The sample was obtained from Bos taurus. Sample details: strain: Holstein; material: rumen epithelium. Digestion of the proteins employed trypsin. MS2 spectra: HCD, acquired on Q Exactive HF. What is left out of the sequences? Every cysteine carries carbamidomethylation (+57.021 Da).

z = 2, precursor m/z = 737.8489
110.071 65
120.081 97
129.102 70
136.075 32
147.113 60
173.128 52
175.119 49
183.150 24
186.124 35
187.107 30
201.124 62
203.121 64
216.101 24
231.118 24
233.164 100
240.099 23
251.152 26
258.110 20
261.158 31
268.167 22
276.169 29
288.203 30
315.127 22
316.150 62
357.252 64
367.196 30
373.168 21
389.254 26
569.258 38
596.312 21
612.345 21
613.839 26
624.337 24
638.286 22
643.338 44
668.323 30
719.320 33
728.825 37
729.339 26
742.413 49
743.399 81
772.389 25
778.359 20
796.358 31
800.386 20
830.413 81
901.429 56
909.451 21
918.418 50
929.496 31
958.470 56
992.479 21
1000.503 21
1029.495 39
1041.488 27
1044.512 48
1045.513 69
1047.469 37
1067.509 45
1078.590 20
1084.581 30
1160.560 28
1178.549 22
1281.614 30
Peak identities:
- 120.081: F immonium
- 129.102: y1-H2O
- 147.113: y1
- 203.121: a2
- 231.118: b2
- 596.312: y5
- 729.339: p-NH3^2
- 800.386: y7
- 901.429: y8
- 958.470: y9
- 1029.495: y10
Assignment: MVSQAGTGFSFNTK, probability 0.99
PTMs: none; Molecular formula: C64H99N17O21S; Matched intensity: 21%; Cleavages seen: 7 of 13; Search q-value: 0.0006; Residues the ladder does not order: M1-V2, S3-Q4, G8-F9, S10-T13
Likely also present: QGELESYVSDGYK/2 at m/z 737.84, with b3 315.127, y3 367.196, y5 569.258, y6 668.323, y8 918.418, y9 1047.469